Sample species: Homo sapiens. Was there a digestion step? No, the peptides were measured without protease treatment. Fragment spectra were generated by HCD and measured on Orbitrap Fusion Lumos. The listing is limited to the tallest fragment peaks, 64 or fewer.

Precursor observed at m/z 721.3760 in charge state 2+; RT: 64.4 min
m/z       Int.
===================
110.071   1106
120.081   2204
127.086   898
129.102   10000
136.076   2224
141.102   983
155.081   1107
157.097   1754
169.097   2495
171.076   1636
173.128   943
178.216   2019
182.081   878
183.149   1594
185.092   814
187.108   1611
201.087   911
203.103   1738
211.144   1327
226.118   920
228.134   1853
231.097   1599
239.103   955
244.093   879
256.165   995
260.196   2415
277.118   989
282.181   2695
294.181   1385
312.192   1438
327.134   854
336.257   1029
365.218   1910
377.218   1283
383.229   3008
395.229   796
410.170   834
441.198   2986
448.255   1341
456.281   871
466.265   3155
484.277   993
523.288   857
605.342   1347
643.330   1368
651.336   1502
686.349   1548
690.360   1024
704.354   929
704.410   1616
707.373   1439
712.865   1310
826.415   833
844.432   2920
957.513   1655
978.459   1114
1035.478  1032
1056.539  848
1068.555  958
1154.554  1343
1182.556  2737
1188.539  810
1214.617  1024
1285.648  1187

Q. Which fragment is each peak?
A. 129.102 = a2 | 844.432 = y7 | 1182.556 = b11 | 260.196 = y2 | 120.081 = F immonium | 228.134 = b3 | 157.097 = b2 | 957.513 = y8 | 707.373 = y6 | 643.330 = y11++ | 1154.554 = a11 | 712.865 = p-NH3++ | 1285.648 = y11 | 978.459 = b9 | 110.071 = H immonium | 1035.478 = b10 | 1214.617 = y10 | 1068.555 = y9-NH3 | 826.415 = y7-H2O

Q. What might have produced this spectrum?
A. {"GVAEQLHNEGFKL": 0.99}

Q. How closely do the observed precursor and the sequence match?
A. The error is +0.9 ppm relative to the theoretical m/z of 721.3753.

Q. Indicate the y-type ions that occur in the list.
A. y2, y6, y7, y8, y10 and y11.